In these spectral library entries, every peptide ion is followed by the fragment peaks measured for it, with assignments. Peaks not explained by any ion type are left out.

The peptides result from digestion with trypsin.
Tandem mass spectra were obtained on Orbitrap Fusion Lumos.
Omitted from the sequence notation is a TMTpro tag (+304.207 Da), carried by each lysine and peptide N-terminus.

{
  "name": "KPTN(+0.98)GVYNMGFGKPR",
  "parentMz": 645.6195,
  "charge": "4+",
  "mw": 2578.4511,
  "ions": [[272.172, 30, "y2"], [305.214, 57, "intact tag"], [369.261, 100, "b1²⁺"], [525.824, 62, "b4²⁺"], [597.319, 66, "y8-NH3²⁺"], [603.869, 49, "b6²⁺"], [737.515, 20, "b1"], [742.427, 26, "b8²⁺"], [765.414, 70, "y11²⁺"], [921.976, 94, "y14²⁺"], [965.589, 20, "y6"], [1096.627, 13, "y7"], [1210.669, 19, "y8"], [1373.724, 36, "y9"], [1529.825, 25, "y11"], [1842.944, 42, "y14"]]
}
Confidence in the match: 98%

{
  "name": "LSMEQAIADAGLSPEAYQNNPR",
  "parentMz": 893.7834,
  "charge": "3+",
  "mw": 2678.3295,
  "ions": [[272.171, 17, "y2"], [371.191, 10, "int. AIAD"], [418.297, 10, "b1"], [505.332, 13, "b2"], [636.371, 32, "b3"], [765.409, 38, "b4"], [791.375, 17, "y6"], [862.420, 25, "y7"], [964.508, 66, "b6"], [991.452, 11, "y8"], [1077.588, 22, "b7"], [1088.509, 100, "y9"], [1175.537, 49, "y10"], [1263.643, 10, "b9"], [1345.646, 26, "y12"]]
}
Confidence in the match: 99%

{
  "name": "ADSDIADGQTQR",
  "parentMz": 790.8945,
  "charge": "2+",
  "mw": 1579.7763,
  "ions": [[175.118, 12, "y1"], [286.150, 4, "y2-NH3"], [303.177, 4, "y2"], [305.214, 3, "intact tag"], [348.255, 6, "a1"], [376.251, 9, "b1"], [404.224, 4, "y3"], [491.277, 19, "b2"], [589.303, 100, "y5"], [693.335, 29, "b4"], [704.329, 4, "y6"], [775.367, 3, "y7"], [806.420, 8, "b5"], [877.452, 4, "b6"], [878.454, 4, "b6 13C"], [888.453, 25, "y8"], [889.453, 26, "y8 13C"], [992.479, 16, "b7"], [993.488, 18, "b7 13C"], [1090.510, 14, "y10"]]
}
Confidence in the match: 99%